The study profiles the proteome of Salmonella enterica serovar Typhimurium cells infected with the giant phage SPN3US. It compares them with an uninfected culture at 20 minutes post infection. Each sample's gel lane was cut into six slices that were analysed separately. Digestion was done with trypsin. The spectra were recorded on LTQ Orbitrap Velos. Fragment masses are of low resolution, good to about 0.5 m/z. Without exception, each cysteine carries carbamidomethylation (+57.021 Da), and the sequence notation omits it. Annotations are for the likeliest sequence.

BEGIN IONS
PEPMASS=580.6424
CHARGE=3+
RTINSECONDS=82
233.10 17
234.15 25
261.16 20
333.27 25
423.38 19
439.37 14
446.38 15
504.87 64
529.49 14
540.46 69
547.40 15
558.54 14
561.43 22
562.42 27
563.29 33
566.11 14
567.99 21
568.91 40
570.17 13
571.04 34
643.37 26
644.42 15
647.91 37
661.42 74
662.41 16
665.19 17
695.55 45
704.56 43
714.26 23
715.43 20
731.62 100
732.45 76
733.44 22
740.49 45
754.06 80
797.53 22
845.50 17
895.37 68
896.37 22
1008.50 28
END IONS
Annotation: y2 at 234.15 | y3 at 333.27 | y4 at 446.38 | y5 at 547.40 | y6 at 661.42 | y7 at 732.45 | y8 at 845.50 | y8^2 at 423.38 | y14^2 at 740.49 | b2 at 261.16 | b6 at 665.19 | b8 at 895.37 | b9 at 1008.50 | b9^2 at 504.87 | b10^2 at 540.46 | b12^2 at 647.91 | b13^2 at 704.56 | b14^2 at 754.06 | y6-H2O at 643.37 | b8-H2O^2 at 439.37 | b13-H2O^2 at 695.55 | a2 at 233.10 | y10-H2O^2 or y5-H2O at 529.49 | y6 13C at 662.41 | y7 13C at 733.44 | b8 13C at 896.37
Possible identities:
1. FLAFGETELANTLVSK: firm
Modified residues: none; Calculated monoisotopic mass: 1738.9142 Da; Mass error: -5.0 ppm; Explained intensity: 70%; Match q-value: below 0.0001; Measured neutral mass: 1738.905 Da; Residues whose order the peaks leave open: F1-L2, A3-E6, T7-E8, S15-K16